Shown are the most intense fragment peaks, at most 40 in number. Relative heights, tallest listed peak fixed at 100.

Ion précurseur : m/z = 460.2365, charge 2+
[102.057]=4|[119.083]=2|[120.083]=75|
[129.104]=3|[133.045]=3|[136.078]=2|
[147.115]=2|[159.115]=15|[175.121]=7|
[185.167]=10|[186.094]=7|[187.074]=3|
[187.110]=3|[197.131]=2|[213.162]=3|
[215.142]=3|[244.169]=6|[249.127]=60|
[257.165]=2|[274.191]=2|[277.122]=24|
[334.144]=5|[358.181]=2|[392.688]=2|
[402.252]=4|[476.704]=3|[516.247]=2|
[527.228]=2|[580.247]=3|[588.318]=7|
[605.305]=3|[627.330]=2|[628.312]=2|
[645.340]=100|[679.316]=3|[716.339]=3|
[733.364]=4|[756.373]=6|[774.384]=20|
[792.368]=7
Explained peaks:
ion	m/z
a2	159.115
y2	244.169
immonium E	102.057
y6	733.364
b2	187.110
y1-H2O	129.104
y6-NH3	716.339
y5	605.305
y6-H2O++	358.181
y1	147.115
Peptide: SVQTMEPK (confidence 90%)
Elemental formula: C38H66N10O14S
Calculated monoisotopic mass: 918.4481 Da
Mass error: +11.3 ppm
Backbone bonds with an ion: 4 of 7
Protein match: ABC transporter permease/substrate-binding protein (RAK27_00120, A0AAW9JP06)
Protein positions: 394-401
Organism: Carnobacterium maltaromaticum
Neutral mass: 918.458 Da
Order not shown by the fragments: S1-V2, T4-E6
Probably co-isolated: FEGEGGAVR [z=2] - y1 175.121, y2 274.191, b2 277.122, b3 334.144, y4 402.252, y6 588.318, y7 645.340, y8 774.384

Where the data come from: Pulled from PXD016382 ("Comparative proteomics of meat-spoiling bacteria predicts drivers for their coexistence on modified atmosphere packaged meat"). Experimental condition: material: bacterial cells; medium: meat simulation medium; time: exponential growth phase. Enzymatic digestion was performed using trypsin. Instrument = Q Exactive HF-X; fragmentation = HCD.